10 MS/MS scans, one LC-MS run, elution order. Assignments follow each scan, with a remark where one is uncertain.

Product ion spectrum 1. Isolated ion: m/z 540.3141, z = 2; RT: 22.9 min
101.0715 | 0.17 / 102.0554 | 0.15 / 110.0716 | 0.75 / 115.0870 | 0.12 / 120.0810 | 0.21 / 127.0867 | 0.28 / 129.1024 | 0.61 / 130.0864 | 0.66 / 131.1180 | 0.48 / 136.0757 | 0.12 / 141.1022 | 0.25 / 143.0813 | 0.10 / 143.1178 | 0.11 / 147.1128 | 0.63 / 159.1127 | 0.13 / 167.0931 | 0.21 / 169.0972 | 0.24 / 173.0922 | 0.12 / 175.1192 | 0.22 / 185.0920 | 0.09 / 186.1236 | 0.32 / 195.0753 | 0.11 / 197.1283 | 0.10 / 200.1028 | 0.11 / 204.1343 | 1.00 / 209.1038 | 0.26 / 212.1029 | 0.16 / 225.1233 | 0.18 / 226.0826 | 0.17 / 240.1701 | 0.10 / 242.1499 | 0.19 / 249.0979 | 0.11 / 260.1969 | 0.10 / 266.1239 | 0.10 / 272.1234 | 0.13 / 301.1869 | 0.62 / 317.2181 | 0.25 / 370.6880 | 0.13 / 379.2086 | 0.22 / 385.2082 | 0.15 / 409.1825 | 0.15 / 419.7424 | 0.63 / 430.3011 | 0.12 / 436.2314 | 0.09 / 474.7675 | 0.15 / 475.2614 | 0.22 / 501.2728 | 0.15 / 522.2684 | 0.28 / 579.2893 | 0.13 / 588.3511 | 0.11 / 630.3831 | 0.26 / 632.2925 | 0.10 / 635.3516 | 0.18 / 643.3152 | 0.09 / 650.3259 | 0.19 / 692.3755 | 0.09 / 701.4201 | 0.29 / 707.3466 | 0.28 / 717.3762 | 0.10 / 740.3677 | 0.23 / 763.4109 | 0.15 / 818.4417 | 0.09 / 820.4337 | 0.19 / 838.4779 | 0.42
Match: LQHAAE[+57.0215]LIK - toss-up, 40%
Interpreted peaks: 147.1128 [y1], 260.1969 [y2], 630.3831 [y5], 701.4201 [y6], 838.4779 [y7], 419.7424 [y7++], 242.1499 [b2], 379.2086 [b3], 707.3466 [b6], 820.4337 [b7], 129.1024 [y1-H2O], 130.0864 [y1-NH3], 474.7675 [y8-H2O++], 475.2614 [y8-NH3++], 225.1233 [b2-NH3], 101.0715 [immonium Q], 110.0716 [immonium H]

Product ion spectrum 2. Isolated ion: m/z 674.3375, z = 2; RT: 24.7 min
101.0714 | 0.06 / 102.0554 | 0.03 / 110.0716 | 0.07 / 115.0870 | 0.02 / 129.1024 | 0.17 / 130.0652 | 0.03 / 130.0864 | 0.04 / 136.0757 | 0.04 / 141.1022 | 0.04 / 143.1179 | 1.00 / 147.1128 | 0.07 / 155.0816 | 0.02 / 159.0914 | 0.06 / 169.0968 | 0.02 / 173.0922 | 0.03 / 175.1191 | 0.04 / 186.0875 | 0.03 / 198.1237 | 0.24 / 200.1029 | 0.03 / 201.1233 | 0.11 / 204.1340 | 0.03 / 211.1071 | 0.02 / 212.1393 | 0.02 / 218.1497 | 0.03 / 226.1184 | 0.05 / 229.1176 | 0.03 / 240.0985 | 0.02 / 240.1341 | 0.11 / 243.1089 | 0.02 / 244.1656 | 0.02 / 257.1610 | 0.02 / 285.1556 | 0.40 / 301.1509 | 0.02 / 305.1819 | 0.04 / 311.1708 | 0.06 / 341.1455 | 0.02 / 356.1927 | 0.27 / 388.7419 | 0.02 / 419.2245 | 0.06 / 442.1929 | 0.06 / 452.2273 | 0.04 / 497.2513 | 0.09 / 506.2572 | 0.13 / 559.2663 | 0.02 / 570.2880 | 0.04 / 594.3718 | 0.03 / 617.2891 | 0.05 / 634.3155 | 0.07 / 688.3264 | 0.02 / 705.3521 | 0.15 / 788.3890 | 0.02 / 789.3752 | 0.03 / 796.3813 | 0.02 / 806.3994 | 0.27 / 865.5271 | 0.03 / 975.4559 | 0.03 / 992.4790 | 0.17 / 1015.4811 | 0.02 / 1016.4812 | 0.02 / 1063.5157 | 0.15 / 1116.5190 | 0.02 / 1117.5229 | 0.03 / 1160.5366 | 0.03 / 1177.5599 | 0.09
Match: [+57.0215]-INAWTAQSNSAK - very likely, 85%
Bond coverage: 11 of 11
Source protein: Lactadherin (Mfge8, P21956)
Stretches of unproven order: none
Interpreted peaks: 147.1128 [y1], 218.1497 [y2], 305.1819 [y3], 419.2245 [y4], 506.2572 [y5], 634.3155 [y6], 705.3521 [y7], 806.3994 [y8], 992.4790 [y9], 1063.5157 [y10], 1177.5599 [y11], 285.1556 [b2], 356.1927 [b3], 129.1024 [y1-H2O], 130.0864 [y1-NH3], 201.1233 [y2-NH3], 617.2891 [y6-NH3], 688.3264 [y7-NH3], 788.3890 [y8-H2O], 789.3752 [y8-NH3], 975.4559 [y9-NH3], 1160.5366 [y11-NH3], 143.1179 [a1], 257.1610 [a2], 155.0816 [int. TA-H2O], 173.0922 [int. TA], 186.0875 [int. NA], 200.1029 [int. AQ], 301.1509 [int. TAQ], 101.0714 [immonium Q], 159.0914 [immonium W]

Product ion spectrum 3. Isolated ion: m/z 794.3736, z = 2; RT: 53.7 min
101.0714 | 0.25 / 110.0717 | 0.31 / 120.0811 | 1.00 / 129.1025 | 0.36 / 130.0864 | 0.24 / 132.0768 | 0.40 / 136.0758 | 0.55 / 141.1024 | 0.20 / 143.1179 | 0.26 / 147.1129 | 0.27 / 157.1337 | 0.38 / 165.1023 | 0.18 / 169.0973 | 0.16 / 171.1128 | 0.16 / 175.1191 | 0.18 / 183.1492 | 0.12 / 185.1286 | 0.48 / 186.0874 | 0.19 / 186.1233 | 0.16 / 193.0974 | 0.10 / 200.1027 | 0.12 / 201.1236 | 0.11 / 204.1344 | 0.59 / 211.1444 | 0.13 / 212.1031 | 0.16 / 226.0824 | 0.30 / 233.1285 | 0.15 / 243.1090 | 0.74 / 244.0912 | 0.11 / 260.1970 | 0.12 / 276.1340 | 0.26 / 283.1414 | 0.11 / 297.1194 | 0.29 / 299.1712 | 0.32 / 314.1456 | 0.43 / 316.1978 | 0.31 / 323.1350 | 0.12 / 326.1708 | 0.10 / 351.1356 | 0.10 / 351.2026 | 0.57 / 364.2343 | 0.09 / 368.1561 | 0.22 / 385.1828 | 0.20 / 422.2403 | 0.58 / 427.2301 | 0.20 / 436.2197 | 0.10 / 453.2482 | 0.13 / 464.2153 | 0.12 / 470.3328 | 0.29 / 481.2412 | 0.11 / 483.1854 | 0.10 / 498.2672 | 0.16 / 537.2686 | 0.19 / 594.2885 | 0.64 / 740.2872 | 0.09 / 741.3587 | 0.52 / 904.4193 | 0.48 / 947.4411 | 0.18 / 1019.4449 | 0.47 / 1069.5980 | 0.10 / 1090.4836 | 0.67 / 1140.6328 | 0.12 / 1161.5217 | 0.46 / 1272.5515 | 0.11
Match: none found

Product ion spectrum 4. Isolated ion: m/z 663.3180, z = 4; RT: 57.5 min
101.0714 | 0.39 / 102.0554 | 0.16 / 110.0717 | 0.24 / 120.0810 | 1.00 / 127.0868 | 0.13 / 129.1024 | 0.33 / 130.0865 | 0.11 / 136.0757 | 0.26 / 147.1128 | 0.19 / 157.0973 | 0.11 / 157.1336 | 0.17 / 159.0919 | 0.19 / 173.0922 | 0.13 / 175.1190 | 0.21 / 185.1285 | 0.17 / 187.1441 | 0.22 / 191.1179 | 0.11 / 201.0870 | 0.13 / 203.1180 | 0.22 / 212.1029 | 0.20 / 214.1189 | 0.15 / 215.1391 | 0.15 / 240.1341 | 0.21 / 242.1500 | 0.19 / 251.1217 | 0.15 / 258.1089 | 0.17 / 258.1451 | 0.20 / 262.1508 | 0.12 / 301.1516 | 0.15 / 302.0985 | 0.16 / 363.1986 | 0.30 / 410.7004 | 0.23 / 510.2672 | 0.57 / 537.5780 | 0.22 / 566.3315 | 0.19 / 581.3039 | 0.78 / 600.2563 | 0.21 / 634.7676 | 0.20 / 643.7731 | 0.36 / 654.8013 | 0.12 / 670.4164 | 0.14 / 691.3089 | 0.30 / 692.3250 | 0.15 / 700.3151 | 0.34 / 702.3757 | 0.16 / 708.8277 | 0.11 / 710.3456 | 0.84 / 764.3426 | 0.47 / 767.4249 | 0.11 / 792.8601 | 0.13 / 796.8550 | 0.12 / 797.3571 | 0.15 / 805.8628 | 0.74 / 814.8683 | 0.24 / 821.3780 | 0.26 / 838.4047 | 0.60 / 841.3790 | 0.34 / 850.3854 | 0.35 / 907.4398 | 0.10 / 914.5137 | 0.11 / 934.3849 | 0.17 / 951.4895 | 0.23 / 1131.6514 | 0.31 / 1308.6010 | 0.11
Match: E[+57.0215]RESPYDHQSLQTALQEAFTSR - long shot, 15%; ERE[+57.0215]SPYDHQSLQTALQEAFTSR - long shot, 15%; ERESPYD[+57.0215]HQSLQTALQEAFTSR - long shot, 15%; [+57.0215]-ERESPYDHQSLQTALQEAFTSR - long shot, 10%
Localization is not certain.
Interpreted peaks for the first candidate: 175.1190 [y1], 262.1508 [y2], 363.1986 [y3], 510.2672 [y4], 581.3039 [y5], 710.3456 [y6], 838.4047 [y7], 951.4895 [y8], 934.3849 [b7], 600.2563 [b9++], 643.7731 [b10++], 700.3151 [b11++], 764.3426 [b12++], 814.8683 [b13++], 850.3854 [b14++], 821.3780 [y7-NH3], 410.7004 [y7-H2O++], 907.4398 [y16-H2O++], 634.7676 [b10-H2O++], 691.3089 [b11-H2O++], 805.8628 [b13-H2O++], 841.3790 [b14-H2O++], 157.1336 [int. AL-CO], 173.0922 [int. TA], 185.1285 [int. AL], 201.0870 [int. EA], 242.1500 [int. LQ], 258.1089 [int. QE], 301.1516 [int. QTA], 101.0714 [immonium Q], 102.0554 [immonium E], 110.0717 [immonium H], 120.0810 [immonium F], 136.0757 [immonium Y]

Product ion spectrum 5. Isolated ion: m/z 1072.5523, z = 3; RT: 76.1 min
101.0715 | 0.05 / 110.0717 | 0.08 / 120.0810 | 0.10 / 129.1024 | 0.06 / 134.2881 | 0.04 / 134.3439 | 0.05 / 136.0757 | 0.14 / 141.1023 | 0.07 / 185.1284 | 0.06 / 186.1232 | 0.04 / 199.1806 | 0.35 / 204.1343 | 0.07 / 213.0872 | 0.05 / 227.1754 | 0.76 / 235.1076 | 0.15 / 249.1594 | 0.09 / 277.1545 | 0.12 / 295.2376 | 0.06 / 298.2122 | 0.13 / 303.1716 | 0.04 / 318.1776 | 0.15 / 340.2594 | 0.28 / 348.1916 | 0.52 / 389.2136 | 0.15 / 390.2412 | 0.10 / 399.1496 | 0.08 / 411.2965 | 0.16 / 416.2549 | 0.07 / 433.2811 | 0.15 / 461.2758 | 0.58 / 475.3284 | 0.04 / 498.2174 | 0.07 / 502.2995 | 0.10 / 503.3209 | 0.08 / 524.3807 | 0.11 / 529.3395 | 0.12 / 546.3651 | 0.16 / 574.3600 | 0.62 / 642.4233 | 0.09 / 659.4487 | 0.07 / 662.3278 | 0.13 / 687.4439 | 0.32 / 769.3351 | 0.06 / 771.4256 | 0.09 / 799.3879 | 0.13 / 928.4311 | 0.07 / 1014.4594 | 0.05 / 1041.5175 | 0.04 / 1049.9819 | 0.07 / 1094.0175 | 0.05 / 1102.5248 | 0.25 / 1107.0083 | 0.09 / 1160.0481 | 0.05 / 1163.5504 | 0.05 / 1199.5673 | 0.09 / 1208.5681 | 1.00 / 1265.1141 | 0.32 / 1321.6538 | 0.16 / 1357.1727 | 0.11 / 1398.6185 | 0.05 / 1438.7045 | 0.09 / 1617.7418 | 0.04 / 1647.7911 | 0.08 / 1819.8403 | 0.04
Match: none found

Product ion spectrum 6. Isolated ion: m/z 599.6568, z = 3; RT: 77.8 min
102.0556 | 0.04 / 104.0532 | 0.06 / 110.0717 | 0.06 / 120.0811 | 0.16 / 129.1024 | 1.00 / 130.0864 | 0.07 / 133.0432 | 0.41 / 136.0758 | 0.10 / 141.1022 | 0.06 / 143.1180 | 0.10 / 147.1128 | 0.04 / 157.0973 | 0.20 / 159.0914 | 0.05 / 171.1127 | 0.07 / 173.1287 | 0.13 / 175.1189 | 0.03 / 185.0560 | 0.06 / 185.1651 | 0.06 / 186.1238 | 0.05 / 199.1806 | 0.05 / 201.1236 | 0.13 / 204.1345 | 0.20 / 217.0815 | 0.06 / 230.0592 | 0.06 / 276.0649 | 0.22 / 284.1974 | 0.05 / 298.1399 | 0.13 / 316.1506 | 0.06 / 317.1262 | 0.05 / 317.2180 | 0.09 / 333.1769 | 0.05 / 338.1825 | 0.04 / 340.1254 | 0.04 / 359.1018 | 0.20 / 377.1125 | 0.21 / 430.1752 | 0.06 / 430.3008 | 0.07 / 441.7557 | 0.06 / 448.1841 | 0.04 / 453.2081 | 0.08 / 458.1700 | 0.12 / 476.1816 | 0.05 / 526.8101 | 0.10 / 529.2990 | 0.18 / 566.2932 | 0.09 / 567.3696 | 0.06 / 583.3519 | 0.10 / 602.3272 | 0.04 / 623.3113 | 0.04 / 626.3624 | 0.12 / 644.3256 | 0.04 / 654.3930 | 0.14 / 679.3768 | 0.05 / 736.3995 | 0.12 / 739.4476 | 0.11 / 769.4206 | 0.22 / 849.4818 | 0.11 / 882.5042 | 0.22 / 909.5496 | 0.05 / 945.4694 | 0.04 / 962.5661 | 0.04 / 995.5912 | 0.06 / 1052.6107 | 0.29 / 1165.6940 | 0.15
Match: none found

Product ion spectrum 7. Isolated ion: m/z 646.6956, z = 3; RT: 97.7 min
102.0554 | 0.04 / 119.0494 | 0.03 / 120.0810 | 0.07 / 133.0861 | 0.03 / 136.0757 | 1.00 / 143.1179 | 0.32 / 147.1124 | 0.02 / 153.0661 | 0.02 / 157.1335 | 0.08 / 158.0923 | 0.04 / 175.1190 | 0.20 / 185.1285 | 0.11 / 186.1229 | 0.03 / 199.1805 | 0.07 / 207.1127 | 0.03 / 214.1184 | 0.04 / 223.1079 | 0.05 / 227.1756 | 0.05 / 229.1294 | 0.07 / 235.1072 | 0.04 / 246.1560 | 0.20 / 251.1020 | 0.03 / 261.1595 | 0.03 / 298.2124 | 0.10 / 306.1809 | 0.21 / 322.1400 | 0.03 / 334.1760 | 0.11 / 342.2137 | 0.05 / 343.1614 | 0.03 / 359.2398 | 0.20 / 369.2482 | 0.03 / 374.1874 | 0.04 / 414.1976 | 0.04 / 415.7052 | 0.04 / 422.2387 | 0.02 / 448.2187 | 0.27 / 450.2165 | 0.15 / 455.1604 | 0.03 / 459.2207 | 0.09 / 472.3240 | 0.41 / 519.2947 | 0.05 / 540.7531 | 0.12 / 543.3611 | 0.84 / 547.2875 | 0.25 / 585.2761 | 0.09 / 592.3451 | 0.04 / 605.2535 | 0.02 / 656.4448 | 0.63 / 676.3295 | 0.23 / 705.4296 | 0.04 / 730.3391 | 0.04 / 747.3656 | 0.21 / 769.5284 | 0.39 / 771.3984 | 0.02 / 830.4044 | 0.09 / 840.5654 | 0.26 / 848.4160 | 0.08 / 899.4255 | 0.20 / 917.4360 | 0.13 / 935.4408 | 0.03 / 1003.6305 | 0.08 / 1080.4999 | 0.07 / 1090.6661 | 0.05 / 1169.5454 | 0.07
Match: [+57.0215]-LYNVEATSYALLALLAR - likely, 70%
Interpreted peaks: 175.1190 [y1], 246.1560 [y2], 359.2398 [y3], 472.3240 [y4], 543.3611 [y5], 656.4448 [y6], 769.5284 [y7], 840.5654 [y8], 1003.6305 [y9], 1090.6661 [y10], 334.1760 [b2], 448.2187 [b3], 547.2875 [b4], 676.3295 [b5], 747.3656 [b6], 848.4160 [b7], 935.4408 [b8], 1169.5454 [b10], 158.0923 [y1-NH3], 229.1294 [y2-NH3], 342.2137 [y3-NH3], 730.3391 [b6-NH3], 830.4044 [b7-H2O], 917.4360 [b8-H2O], 1080.4999 [b9-H2O], 143.1179 [a1], 306.1809 [a2], 519.2947 [a4], 157.1335 [int. AL-CO], 185.1285 [int. AL], 186.1229 [int. NV-CO], 199.1805 [int. LL-CO], 207.1127 [int. YA-CO], 214.1184 [int. NV], 223.1079 [int. SY-CO], 227.1756 [int. LL], 235.1072 [int. YA], 251.1020 [int. SY], 298.2124 [int. ALL], 322.1400 [int. SYA], 343.1614 [int. NVE], 369.2482 [int. ALLA], 414.1976 [int. NVEA], 102.0554 [immonium E], 136.0757 [immonium Y]

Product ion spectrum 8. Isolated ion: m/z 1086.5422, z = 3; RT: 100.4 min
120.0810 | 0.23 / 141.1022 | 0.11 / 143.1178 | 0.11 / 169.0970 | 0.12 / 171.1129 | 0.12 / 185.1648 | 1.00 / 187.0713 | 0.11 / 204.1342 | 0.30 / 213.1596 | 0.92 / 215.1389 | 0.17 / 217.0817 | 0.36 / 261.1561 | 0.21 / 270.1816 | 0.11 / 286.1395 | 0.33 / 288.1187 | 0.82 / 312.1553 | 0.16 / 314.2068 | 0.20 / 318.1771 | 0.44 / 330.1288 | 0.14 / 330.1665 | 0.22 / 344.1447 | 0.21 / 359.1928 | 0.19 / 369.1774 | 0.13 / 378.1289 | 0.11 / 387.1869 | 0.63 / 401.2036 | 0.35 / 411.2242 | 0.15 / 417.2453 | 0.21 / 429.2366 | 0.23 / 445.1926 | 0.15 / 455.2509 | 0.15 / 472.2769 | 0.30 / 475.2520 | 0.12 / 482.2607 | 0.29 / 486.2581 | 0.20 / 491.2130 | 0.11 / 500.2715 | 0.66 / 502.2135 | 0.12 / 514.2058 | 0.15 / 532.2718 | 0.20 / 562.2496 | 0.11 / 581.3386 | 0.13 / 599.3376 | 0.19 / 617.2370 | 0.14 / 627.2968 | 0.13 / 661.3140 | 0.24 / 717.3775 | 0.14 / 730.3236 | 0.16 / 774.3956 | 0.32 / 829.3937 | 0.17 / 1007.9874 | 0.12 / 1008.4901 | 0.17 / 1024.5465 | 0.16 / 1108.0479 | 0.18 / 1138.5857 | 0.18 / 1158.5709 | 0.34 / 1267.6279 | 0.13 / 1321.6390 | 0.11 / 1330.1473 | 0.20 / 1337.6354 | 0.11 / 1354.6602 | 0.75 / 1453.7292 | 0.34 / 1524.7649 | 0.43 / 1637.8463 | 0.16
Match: unidentified

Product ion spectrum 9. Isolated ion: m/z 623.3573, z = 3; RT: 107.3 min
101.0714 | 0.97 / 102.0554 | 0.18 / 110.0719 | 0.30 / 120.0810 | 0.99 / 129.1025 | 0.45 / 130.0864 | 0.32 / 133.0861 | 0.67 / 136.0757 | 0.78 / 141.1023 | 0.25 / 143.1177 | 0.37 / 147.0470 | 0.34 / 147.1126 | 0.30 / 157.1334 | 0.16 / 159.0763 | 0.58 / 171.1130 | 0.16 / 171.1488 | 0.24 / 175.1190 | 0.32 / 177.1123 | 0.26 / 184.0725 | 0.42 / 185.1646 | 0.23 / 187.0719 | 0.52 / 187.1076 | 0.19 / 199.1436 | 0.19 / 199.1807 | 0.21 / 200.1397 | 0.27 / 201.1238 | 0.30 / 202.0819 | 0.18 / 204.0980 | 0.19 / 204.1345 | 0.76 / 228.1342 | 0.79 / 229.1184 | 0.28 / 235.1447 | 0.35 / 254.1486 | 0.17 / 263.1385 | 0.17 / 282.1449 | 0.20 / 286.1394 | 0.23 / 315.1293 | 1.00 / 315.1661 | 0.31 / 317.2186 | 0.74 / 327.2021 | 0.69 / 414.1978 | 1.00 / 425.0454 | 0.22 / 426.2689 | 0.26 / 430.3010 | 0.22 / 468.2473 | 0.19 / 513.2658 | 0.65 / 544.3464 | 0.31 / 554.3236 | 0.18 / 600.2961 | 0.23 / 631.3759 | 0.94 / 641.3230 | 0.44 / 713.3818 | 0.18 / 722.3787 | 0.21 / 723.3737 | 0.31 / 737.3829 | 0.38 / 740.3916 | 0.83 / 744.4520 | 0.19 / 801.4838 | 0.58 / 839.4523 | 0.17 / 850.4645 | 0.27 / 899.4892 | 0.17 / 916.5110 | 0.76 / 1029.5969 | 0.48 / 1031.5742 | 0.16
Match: no confident match

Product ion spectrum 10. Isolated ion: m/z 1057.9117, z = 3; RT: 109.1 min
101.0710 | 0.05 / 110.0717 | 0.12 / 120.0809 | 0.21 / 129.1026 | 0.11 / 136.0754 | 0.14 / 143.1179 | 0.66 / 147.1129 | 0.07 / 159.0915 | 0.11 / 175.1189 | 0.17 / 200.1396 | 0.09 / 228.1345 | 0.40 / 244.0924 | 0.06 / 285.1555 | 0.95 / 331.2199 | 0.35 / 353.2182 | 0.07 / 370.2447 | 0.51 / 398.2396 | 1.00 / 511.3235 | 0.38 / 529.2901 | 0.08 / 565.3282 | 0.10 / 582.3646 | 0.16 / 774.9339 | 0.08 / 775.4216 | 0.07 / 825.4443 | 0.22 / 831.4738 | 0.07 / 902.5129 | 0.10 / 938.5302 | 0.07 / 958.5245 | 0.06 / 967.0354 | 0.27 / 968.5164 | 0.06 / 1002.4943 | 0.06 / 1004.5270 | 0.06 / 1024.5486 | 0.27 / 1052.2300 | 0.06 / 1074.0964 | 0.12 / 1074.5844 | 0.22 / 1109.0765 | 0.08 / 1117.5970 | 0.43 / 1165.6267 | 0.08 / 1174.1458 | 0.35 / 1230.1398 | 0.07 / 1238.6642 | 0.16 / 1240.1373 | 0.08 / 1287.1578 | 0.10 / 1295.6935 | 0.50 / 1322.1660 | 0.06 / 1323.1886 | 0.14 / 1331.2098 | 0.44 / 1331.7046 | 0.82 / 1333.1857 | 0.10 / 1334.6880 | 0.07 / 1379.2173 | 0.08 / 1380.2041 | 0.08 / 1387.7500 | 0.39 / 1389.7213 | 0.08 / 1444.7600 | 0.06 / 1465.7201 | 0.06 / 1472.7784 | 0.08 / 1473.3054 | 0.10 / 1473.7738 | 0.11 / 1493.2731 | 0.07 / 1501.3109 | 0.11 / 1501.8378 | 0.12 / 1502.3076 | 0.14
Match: [+57.0215]-IGGILANELSVDEAALHAAVIAINEAIDRR - likely, 75%
Interpreted peaks: 175.1189 [y1], 331.2199 [y2], 529.2901 [y9++], 774.9339 [y14++], 831.4738 [y15++], 902.5129 [y17++], 967.0354 [y18++], 1024.5486 [y19++], 1117.5970 [y21++], 1174.1458 [y22++], 1238.6642 [y23++], 1295.6935 [y24++], 1331.2098 [y25++], 1387.7500 [y26++], 1501.3109 [y29++], 228.1345 [b2], 285.1555 [b3], 398.2396 [b4], 511.3235 [b5], 582.3646 [b6], 825.4443 [b8], 938.5302 [b9], 958.5245 [y18-NH3++], 1109.0765 [y21-NH3++], 1165.6267 [y22-NH3++], 1230.1398 [y23-NH3++], 1287.1578 [y24-NH3++], 1379.2173 [y26-NH3++], 143.1179 [a1], 200.1396 [a2], 370.2447 [a4], 1052.2300 [parent-NH3+++], 244.0924 [int. NE], 110.0717 [immonium H], 1331.7046 [y25++ M+1]

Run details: The study's record names Homo sapiens and Mus musculus. Experimental condition: strain: 4T1 (breast cancer cell line); material: exosomes from cell culture supernatant; extract: sequential ultracentrifugation, tryptic digest. Protein cleavage by trypsin. Fragmentation mode: HCD.